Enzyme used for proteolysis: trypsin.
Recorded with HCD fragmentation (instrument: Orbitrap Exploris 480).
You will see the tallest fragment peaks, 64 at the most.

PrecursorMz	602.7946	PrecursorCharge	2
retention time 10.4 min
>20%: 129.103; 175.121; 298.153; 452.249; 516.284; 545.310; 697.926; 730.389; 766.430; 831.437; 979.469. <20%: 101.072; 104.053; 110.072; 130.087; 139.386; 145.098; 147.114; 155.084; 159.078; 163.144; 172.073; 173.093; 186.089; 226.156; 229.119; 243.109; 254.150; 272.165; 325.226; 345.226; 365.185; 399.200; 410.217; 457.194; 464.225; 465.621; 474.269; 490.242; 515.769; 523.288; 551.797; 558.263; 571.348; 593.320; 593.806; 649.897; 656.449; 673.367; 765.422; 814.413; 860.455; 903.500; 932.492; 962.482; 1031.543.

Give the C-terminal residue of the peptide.
That is arginine (R).

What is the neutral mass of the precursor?
It comes to 1203.575 Da, via (m/z − 1.00728) × 2.

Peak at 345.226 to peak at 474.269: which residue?
The difference is 129.043, which corresponds to glutamate (E), residue mass 129.043.

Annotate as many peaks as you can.
175.12 (y1); 345.23 (y3); 474.27 (y4); 545.31 (y5); 673.37 (y6); 730.39 (y7); 831.44 (y8); 962.48 (y9); 186.09 (b3); 243.11 (b4); 814.41 (y8-17); 558.26 (y12-18^2); 457.19 (b6-18); 101.07 (a2); 159.08 (internal TG); 172.07 (internal GGG); 104.05 (imm. M)

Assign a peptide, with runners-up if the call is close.
AGGGMTGQAEAVR
Match confidence: 99%